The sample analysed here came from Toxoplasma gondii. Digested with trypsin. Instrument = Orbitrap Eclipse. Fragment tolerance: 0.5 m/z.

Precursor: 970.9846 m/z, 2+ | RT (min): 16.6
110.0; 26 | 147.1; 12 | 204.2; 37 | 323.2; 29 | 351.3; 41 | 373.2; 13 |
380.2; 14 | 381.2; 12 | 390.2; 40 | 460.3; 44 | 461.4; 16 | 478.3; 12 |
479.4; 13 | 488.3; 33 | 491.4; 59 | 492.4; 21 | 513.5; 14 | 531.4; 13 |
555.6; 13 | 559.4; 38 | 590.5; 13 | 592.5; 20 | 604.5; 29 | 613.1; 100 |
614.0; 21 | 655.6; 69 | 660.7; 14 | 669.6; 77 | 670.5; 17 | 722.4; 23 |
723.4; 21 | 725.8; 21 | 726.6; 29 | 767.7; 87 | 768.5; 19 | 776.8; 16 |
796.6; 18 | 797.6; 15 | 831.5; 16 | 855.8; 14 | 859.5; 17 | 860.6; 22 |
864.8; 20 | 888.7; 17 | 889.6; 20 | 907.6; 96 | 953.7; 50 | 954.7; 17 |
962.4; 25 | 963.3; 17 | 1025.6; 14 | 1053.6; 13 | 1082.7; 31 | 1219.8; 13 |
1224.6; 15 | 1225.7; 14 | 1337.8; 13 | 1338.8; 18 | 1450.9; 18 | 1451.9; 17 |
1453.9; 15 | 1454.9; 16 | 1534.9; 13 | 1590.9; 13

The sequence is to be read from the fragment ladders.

The 2+ precursor ion, m/z 970.9846, has neutral mass 1939.955 Da.

The y ions, taken from the C-terminus, build up from water plus a proton (19.018):
y1 147.1: +128.1 = K/Q
y2 204.2: +57.1 = G
y3 390.2: +186.0 = W
y4 491.4: +101.2 = T
y5 604.5: +113.1 = L/I
y7 831.5: +227.0 = a gap (could be A + R, or K/Q + V, or L/I + N, in either order)
y8 888.7: +57.2 = G
y9 1025.6: +136.9 = H
y10 1082.7: +57.1 = G
y11 1219.8: +137.1 = H
y13 1453.9: +234.1 = a gap (could be A + Y, or F + S, or H + P, or M(+15.99) + S, in either order)
y14 1590.9: +137.0 = H
Mass difference, last y ion to MH+: 350.1 = unidentified residues

b ladder from the N-terminus, baseline proton = 1.007:
b? 351.3: +350.3 = unidentified residues
b? 488.3: +137.0 = H
b? 559.4: +71.1 = A
b? 722.4: +163.0 = Y
b? 859.5: +137.1 = H
b? 1053.6: +194.1 = a gap (could be G + H, or P + P, in either order)
b? 1224.6: +171.0 = a gap (could be G + N, in either order)
b? 1337.8: +113.2 = L/I
b? 1450.9: +113.1 = L/I

b 1224.6 plus y 831.5 differs from the neutral mass plus two protons by 114.1 = N

These singly charged ions give only part of the sequence: [350.3]HAYHGHGNLLTWG(K/Q). I and L are not distinguished.

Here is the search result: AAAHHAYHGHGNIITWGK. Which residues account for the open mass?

350.3: AAAH, 350.170 by calculation
Total: 1939.955 Da calculated, 1939.955 Da from the precursor.

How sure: confident
Peak annotations:
* 147.1 = y1
* 204.2 = y2
* 390.2 = y3
* 491.4 = y4
* 604.5 = y5
* 831.5 = y7
* 888.7 = y8
* 1025.6 = y9
* 513.5 = y9^2+
* 1082.7 = y10
* 1219.8 = y11
* 1453.9 = y13
* 1590.9 = y14
* 351.3 = b4
* 488.3 = b5
* 559.4 = b6
* 722.4 = b7
* 859.5 = b8
* 1053.6 = b10
* 1224.6 = b12
* 613.1 = b12^2+
* 1337.8 = b13
* 669.6 = b13^2+
* 1450.9 = b14
* 373.2 = y3-17
* 1534.9 = b15-17
* 460.3 = a5
* 531.4 = a6
* 962.4 = p-18^2+
* 110.0 = imm H
* 492.4 = y4 isotope
* 1225.7 = b12 isotope
* 1451.9 = b14 isotope
* 1454.9 = y13 isotope